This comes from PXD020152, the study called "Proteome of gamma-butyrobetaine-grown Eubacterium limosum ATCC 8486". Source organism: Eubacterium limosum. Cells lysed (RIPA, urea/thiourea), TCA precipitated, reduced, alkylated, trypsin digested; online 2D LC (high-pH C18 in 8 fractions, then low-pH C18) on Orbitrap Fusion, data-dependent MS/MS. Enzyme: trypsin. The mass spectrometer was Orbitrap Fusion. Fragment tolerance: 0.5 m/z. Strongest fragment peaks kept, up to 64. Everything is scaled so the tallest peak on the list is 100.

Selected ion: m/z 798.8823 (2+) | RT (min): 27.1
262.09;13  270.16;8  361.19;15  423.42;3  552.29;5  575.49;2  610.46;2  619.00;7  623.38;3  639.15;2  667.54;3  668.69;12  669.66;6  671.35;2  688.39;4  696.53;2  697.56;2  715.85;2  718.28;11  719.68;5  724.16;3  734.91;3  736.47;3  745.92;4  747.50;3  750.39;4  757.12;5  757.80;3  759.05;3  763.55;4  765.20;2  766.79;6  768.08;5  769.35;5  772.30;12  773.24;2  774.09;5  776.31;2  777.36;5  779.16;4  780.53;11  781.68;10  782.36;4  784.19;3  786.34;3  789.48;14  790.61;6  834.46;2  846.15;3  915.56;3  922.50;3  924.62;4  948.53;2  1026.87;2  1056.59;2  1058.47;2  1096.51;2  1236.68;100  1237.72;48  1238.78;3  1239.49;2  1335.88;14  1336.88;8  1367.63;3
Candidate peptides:
1. TC[+57.0215]VPSQTEAAEYLK, probability 99%
Elemental formula: C68H109N17O25S | Calculated monoisotopic mass: 1595.7501 Da | Precursor mass error: -0.0 ppm | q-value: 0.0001 | Measured neutral mass: 1595.750 Da | Order not fixed by the main ion series: T1-C2, P4-Q6, T7-A9, Y12-K14
Fragment ions: y3 at 423.42; y4 at 552.29; y5 at 623.38; y8 at 924.62; y11 at 1236.68; y11^2 at 619.00; y12 at 1335.88; y12^2 at 668.69; b2 at 262.09; b3 at 361.19; y11 M+1 at 1237.72; y12 M+1 at 1336.88